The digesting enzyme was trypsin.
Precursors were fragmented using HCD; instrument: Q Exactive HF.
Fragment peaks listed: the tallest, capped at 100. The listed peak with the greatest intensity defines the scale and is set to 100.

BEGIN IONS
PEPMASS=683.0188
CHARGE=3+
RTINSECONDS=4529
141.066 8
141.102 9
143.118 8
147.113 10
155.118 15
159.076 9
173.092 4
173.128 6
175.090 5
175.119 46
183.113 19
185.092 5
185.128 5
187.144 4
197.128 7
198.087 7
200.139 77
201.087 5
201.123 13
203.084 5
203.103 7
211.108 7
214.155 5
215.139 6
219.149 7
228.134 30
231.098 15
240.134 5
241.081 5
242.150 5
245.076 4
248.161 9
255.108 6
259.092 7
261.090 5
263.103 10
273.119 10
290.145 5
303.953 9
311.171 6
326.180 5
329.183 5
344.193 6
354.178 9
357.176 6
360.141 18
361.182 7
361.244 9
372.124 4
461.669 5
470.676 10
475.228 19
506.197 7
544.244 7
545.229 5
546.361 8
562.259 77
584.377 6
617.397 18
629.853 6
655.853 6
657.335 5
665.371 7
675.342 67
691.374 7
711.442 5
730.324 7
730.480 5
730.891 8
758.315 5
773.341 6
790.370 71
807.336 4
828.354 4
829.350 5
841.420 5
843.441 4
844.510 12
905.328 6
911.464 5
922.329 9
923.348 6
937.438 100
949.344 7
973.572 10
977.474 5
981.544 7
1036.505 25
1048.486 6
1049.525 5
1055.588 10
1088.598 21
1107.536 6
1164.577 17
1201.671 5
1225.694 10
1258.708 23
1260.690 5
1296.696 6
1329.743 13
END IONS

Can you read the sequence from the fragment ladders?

The precursor appears at m/z 683.0188 with charge 3+; its neutral mass is 2046.035 Da.

In the y series, reading runs from the C-terminus and begins at water plus a proton (19.018):
y1 147.113: +128.095 = K
y2 248.161: +101.048 = T
y3 361.244: +113.083 = L/I
y4 546.361: +185.117 = K(+57.02)
y5 617.397: +71.036 = A
y6 730.480: +113.083 = L/I
y8 973.572: +243.092 = possibly D + Q, or E + N, or G + W (order not shown)
y9 1088.598: +115.026 = D
y10 1201.671: +113.073 = L/I
y11 1258.708: +57.037 = G
y12 1329.743: +71.035 = A
Going from the last y ion to the whole peptide (MH+): 717.30 = an unread stretch

b ions in order from the N-terminus, measured from a proton (1.007):
b2 228.134: +227.127 = possibly A + R, or L/I + N, or Q + V (order not shown)
b3 329.183: +101.049 = T

Joining the ladders at b 329.183 and y 1329.743: 389.12 = an unread stretch

From these steps alone: [227.127 Da]T[389.12 Da]AGLD[243.092 Da]LAK[Carbamidomethyl]LTK. Leu and Ile weigh the same, so both are written L.

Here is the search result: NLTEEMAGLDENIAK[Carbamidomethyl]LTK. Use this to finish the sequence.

- NL: calculated 227.127, observed 227.127
- EEM: calculated 389.126, observed 389.12
- EN: calculated 243.086, observed 243.092
Total: 2046.030 Da calculated, 2046.035 Da from the precursor.

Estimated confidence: strong
Marked peaks: 200.139: a2, 228.134: b2, 1258.708: y11, 1088.598: y9, 360.141: internal-TEE, 617.397: y5, 1329.743: y12, 147.113: y1, 973.572: y8, 361.244: y3, 248.161: y2, 730.891: y13 2+, 546.361: y4, 211.108: b2-NH3, 665.371: y12 2+, 311.171: b3-H2O, 629.853: y11 2+, 357.176: internal-ENI, 730.480: y6, 1201.671: y10, 829.350: b8-NH3, 242.150: internal-AGL, 329.183: b3, 828.354: b8-H2O